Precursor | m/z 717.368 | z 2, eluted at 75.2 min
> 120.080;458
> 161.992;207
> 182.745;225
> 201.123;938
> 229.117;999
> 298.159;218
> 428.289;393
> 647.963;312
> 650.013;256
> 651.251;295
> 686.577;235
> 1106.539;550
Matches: {"VEVPDDGFFPALK": 0.90}
Modifications: none | Chemical formula: C68H100N14O20 | Calculated monoisotopic mass: 1432.7238 Da | Share of listed intensity explained: 66% | Bonds covered: 3 of 12 | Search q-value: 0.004 | Protein match: Peptidase M20 dimerisation domain-containing protein (ASPBRDRAFT_51250, A0A1L9UV00) | Observed mass: 1432.721 Da
Assigned peaks:
| m/z | ion |
|---|---|
| 229.117 | b2 |
| 201.123 | a2 |
| 1106.539 | y10 |
| 120.080 | immonium F |
| 428.289 | y4 |

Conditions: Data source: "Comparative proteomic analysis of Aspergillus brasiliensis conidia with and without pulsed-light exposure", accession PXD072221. This one is from Aspergillus brasiliensis CBS 101740. Sample conditions: strain: CBS 101740; material: conidia; treatment: pulsed light; dose: 1.24 J/cm2. Proteolysis: trypsin. The instrument was Q Exactive HF.